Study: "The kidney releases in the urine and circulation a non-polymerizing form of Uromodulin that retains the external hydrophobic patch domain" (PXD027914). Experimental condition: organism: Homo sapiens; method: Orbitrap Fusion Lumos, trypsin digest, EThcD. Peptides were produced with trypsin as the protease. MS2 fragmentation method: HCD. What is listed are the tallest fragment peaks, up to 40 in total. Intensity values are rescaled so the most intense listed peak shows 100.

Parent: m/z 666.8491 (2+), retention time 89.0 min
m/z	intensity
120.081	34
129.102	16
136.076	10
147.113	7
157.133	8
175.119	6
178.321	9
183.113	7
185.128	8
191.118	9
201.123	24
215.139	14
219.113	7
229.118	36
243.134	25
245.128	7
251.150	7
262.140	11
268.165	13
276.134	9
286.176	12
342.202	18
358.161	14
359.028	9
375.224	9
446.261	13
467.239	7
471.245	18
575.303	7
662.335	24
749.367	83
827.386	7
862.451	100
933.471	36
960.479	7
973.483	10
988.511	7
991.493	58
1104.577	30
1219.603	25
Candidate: LDLELSSEALDK
Confidence: 0.99
Modifications: none
Calculated mass: 1331.6820 Da
Intensity explained: 73%
Bonds covered: 11 of 11
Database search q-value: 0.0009
Neutral mass: 1331.684 Da
Fragment matches:
147.11	y1
262.14	y2
375.22	y3
446.26	y4
575.30	y5
662.34	y6
749.37	y7
862.45	y8
991.49	y9
1104.58	y10
1219.60	y11
229.12	b2
342.20	b3
471.25	b4
129.10	y1-H2O
973.48	y9-H2O
201.12	a2
157.13	int(AL-CO)
185.13	int(AL)
215.14	int(LE-CO)
243.13	int(LE)
358.16	int(DLE)